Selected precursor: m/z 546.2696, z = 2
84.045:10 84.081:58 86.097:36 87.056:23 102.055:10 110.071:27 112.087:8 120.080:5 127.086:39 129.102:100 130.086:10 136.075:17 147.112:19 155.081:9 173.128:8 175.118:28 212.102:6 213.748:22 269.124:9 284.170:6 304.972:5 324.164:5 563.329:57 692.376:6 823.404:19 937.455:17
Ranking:
- GPNMEPYKR: confident
Monoisotopic mass: 1090.5230 Da; Error: +1.5 ppm; Share of listed intensity explained: 52%; Bond coverage: 5 of 8; Source protein: Uncharacterized protein (DPMN_026635, A0A9D4LRI0); Species: Dreissena polymorpha; Precursor neutral mass: 1090.525 Da
Peak labels:
175.118  y1
563.329  y4
692.376  y5
937.455  y7
155.081  b2
269.124  b3
127.086  a2
84.045  E-H2O immonium
84.081  K-NH3 immonium
87.056  N immonium
102.055  E immonium
112.087  R-NH3 immonium
136.075  Y immonium

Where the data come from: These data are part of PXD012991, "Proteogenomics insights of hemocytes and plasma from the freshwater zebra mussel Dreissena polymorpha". Source organism: Dreissena polymorpha. Protein cleavage by trypsin. Tandem mass spectra were obtained on Q Exactive.